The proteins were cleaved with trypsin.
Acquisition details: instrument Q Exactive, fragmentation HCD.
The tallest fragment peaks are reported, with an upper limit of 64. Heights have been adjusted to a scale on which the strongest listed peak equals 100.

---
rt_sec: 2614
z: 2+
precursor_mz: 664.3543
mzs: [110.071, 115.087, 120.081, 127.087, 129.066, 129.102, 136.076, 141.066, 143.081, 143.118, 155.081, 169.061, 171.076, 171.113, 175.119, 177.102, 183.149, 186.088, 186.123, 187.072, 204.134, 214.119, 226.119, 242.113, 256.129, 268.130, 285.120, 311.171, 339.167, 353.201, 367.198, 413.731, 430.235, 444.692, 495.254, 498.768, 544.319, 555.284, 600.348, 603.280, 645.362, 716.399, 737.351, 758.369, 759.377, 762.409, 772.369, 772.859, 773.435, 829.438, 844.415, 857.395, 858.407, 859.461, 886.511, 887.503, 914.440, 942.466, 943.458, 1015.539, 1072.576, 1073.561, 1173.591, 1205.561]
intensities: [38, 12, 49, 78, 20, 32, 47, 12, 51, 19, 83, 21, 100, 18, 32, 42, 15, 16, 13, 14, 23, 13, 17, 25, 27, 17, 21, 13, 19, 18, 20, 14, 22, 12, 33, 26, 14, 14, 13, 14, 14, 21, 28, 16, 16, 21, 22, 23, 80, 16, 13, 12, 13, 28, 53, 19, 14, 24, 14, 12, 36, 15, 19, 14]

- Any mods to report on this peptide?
  No, none to report.

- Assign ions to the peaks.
  175.119 = y(1) | 544.319 = y(6) | 645.362 = y(7) | 716.399 = y(8) | 773.435 = y(9) | 886.511 = y(10) | 1015.539 = y(11) | 1072.576 = y(12) | 155.081 = b(2) | 256.129 = b(3) | 555.284 = b(6) | 127.087 = a(2)

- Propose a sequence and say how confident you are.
  GPTGEIGATGLAGAR
Conf.: almost certain

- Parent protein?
  Collagen type I alpha 2 (COL1A2, G9M6I6, Oreochromis niloticus), residues 370 to 384.

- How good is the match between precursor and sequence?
  Calculated m/z 664.3519 implies an error of +3.7 ppm.

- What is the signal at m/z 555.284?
  Identity of m/z 555.284: b(6) - the first 6 residues (GPTGEI), charge 1+.